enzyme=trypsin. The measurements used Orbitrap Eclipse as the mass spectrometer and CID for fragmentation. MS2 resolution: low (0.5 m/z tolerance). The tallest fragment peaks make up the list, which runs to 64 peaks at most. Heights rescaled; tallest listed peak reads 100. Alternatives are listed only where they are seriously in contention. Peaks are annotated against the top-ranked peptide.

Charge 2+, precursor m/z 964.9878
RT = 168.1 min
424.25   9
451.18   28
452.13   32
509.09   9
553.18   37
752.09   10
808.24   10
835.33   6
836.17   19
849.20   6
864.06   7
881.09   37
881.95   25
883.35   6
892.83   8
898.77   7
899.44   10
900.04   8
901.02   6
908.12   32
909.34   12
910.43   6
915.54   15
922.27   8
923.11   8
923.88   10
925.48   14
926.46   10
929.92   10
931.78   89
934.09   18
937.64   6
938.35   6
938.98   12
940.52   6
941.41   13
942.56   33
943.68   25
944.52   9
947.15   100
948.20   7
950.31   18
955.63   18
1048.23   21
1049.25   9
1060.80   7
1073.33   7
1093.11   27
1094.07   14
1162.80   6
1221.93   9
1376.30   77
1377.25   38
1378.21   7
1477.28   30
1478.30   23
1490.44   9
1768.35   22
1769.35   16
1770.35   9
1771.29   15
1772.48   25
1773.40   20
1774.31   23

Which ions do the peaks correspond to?
752.09: y6 | 881.09: y7 +E | 1093.11: y9 +PD | 1376.30: y11 +PW | 1477.28: y12 +T | 452.13: b1 +[TMTpro]-F | 553.18: b2 +T | 836.17: b4 +PW | 1048.23: b6 +PD | 1490.44: b10 | 864.06: y7-NH3 | 808.24: a4 | 955.63: parent-H2O^2+ | 881.95: y7 M+1 | 1049.25: b6 M+1 | 1094.07: y9 M+1 | 1377.25: y11 M+1 | 1478.30: y12 M+1

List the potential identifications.
[TMTpro]-FTPWPDELAETYR, fairly high, 95%

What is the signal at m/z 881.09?
The m/z 881.09 peak is y7, meaning the last 7 residues (ELAETYR), charge 1+.